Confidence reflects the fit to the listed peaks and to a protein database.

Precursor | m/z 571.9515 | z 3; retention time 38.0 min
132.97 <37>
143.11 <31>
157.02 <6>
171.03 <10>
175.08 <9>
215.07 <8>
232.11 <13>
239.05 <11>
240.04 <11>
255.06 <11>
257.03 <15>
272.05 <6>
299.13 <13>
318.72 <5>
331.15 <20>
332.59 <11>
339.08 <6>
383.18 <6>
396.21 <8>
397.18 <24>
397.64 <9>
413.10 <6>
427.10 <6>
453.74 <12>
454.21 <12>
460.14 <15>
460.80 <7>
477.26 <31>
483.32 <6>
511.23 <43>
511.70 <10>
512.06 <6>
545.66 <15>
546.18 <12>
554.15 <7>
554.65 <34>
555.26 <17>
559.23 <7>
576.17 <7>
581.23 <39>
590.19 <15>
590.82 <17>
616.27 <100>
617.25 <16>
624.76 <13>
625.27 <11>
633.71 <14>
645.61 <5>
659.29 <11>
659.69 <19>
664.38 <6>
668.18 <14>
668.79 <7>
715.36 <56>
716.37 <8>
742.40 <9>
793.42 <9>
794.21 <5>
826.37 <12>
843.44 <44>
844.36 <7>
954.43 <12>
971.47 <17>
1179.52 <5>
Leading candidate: IRISH(cam)ELDSASSEVN [unlikely, 35%] or (cam)-IRISHELDSASSEVN [unlikely, 35%] or another sequence or form [unlikely, 30%]
Annotation (first sequence): 132.97 (y1 +N), 232.11 (y2 +V), 383.18 (b3 +IRI), 664.38 (b5 +SH(cam)), 332.59 (b5(2+)), 793.42 (b6 +E), 397.18 (b6(2+)), 453.74 (b7(2+) +L), 511.23 (b8(2+) +D), 554.65 (b9(2+) +S), 1179.52 (b10 +A), 590.19 (b10(2+)), 633.71 (b11(2+) +S), 215.07 (y2-NH3), 581.23 (b10-H2O(2+)), 624.76 (b11-H2O(2+))

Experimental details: Proteins were subjected to digestion with trypsin. Fragmentation | HCD. Expect fragment mass errors of up to 0.5 m/z.